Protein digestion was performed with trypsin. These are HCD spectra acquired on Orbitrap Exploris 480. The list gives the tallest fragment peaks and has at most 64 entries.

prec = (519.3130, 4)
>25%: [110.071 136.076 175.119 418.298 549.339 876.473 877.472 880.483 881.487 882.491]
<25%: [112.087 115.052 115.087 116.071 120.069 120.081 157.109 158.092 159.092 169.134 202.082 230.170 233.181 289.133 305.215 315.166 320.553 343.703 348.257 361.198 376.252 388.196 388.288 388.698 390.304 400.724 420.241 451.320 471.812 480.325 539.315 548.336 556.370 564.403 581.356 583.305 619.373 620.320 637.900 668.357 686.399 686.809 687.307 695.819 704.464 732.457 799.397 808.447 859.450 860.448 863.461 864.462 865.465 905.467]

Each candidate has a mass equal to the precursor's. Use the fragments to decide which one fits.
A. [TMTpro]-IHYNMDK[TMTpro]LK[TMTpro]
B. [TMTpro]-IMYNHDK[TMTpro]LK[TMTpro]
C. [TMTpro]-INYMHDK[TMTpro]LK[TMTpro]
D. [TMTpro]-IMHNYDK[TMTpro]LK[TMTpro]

Answer: D

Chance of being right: 99%
Fragment matches:
- 110.071: imm(H)
- 418.298: b(1)+
- 136.076: imm(Y)
- 549.339: b(2)+
- 305.215: tag ion
- 451.320: y(1)+
- 390.304: a(1)+
- 564.403: y(2)+
- 400.724: b(4)++
- 343.703: b(3)++
- 637.900: y(5)++
- 686.399: b(3)+
- 556.370: y(4)++